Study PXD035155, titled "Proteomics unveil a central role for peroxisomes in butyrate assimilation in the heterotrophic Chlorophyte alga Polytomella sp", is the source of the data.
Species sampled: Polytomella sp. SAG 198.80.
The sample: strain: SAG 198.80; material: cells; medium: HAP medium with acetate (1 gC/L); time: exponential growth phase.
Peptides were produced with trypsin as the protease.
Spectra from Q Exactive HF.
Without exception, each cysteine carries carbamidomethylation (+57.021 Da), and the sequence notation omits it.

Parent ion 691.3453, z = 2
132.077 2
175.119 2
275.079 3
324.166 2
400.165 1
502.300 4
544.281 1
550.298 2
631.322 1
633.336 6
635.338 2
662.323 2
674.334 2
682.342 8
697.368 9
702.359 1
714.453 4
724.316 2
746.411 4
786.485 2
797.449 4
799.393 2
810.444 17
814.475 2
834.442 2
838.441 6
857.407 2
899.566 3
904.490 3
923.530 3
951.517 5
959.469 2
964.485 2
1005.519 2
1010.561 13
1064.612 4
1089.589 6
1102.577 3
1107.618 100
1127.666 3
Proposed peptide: NCPSILFFEVR
Assignment confidence: almost certain, 99%
Competing matches: none close
PTMs: only the fixed ones
Elemental formula: C63H96N16O17S
Precursor mass error: -7.2 ppm
Bonds covered: 7 of 10
Observed mass: 1380.676 Da
Ion assignments:
m/z 175.119: y1
m/z 550.298: y4
m/z 697.368: y5
m/z 810.444: y6
m/z 923.530: y7
m/z 1010.561: y8
m/z 1107.618: y9
m/z 275.079: b2
m/z 682.342: p-H2O 2+